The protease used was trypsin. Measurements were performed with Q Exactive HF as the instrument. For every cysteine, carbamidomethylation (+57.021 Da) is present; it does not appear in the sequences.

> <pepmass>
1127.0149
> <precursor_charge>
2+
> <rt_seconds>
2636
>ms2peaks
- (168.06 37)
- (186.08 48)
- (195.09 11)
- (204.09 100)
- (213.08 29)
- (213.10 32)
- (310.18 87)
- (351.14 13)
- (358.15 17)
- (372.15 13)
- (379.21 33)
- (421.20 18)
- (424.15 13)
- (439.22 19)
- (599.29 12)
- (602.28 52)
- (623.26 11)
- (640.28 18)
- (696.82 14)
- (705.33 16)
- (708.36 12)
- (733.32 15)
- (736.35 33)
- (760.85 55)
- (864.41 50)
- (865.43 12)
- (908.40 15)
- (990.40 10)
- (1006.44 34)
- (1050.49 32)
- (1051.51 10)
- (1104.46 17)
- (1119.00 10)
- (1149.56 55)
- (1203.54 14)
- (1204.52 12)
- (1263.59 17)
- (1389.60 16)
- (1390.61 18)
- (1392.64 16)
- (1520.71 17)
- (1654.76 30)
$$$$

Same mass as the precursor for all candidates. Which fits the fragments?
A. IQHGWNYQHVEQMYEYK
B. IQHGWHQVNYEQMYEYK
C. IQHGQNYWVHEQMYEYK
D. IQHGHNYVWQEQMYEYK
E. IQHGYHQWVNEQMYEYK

IQHGYHQWVNEQMYEYK, labeled E. Matched b and y ion counts: 13 for A, 12 for B, 12 for C, 12 for D and 21 for E.

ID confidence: 99%
What each peak is: 195.09 internal HG | 310.18 y2 | 358.15 internal HGY | 372.15 internal NEQ | 379.21 b3 | 421.20 y3-H2O | 424.15 internal MYE | 439.22 y3 | 599.29 b5 | 602.28 y4 | 696.82 b11²⁺ | 733.32 y5 | 736.35 b6 | 760.85 b12²⁺ | 864.41 b7 | 990.40 y7 | 1006.44 y15²⁺ | 1050.49 b8 | 1104.46 y8 | 1149.56 b9 | 1203.54 y9 | 1263.59 b10 | 1389.60 y10 | 1390.61 y10 M+1 | 1392.64 b11 | 1520.71 b12 | 1654.76 y12